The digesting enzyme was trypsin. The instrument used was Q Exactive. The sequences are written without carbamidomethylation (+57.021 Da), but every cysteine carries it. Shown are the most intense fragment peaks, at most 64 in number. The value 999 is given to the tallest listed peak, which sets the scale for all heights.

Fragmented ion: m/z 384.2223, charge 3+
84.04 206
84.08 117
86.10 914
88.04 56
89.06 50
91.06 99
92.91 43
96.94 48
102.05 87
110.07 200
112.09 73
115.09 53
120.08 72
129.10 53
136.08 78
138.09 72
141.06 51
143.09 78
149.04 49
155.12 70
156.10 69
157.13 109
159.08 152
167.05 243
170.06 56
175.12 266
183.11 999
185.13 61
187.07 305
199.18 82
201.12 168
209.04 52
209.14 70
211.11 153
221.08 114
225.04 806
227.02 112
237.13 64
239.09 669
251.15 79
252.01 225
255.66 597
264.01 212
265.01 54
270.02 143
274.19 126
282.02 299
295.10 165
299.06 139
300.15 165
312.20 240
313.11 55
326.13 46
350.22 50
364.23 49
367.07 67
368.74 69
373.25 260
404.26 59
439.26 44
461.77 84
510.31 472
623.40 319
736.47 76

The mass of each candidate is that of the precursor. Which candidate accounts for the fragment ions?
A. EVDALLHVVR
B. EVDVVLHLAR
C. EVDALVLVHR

Option: A; peptide: EVDALLHVVR.

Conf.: 99%
Fragment annotation: [(84.04, "E-H2O immonium"), (86.10, "L/I immonium"), (88.04, "D immonium"), (102.05, "a1"), (110.07, "H immonium"), (112.09, "R-NH3 immonium"), (175.12, "y1"), (201.12, "a2"), (211.11, "b2-H2O"), (255.66, "y4++"), (274.19, "y2"), (300.15, "internal DAL"), (312.20, "y5++"), (326.13, "b3-H2O"), (350.22, "internal LHV"), (364.23, "internal LLH"), (368.74, "y6++"), (373.25, "y3"), (404.26, "y7++"), (461.77, "y8++"), (510.31, "y4"), (623.40, "y5"), (736.47, "y6")]